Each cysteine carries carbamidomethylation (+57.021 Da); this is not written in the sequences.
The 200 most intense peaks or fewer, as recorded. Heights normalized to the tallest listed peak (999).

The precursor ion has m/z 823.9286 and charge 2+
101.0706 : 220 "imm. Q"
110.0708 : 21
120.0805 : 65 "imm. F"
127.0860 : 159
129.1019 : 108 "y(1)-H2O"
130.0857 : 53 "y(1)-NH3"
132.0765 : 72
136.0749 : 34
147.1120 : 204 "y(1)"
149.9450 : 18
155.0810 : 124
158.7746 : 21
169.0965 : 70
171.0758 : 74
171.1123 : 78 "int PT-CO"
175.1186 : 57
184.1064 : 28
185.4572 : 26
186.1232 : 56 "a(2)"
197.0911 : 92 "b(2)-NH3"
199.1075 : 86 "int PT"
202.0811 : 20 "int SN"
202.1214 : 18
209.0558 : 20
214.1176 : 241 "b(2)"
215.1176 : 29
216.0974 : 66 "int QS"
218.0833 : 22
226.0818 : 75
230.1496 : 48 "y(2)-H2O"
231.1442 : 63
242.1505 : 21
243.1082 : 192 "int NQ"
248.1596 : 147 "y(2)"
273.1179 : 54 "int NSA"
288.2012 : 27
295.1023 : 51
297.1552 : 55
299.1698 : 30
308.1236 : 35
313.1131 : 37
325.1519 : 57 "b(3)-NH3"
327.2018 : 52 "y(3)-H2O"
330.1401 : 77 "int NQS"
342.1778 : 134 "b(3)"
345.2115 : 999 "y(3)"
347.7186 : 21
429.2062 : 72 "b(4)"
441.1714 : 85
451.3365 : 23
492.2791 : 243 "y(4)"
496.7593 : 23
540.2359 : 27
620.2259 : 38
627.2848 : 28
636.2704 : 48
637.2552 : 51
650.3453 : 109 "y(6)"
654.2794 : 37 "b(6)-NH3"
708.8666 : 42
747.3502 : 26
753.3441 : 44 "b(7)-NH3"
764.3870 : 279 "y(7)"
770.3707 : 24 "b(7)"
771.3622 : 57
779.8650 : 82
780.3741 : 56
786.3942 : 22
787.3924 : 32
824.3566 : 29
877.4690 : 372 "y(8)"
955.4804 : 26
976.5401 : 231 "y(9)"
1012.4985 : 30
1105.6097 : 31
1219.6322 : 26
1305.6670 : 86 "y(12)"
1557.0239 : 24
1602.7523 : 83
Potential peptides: {"VNQSNQVINSAFPTK": "99%"}
Modified residues: none | Elemental formula: C71H115N21O24 | Explained intensity: 68% | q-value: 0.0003 | Residues whose order the peaks leave open: V1-N2, N5-Q6, S10-A11

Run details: Proteins were digested with trypsin. Source instrument: Q Exactive. Charge deconvolution was applied to those fragments whose charge was readable.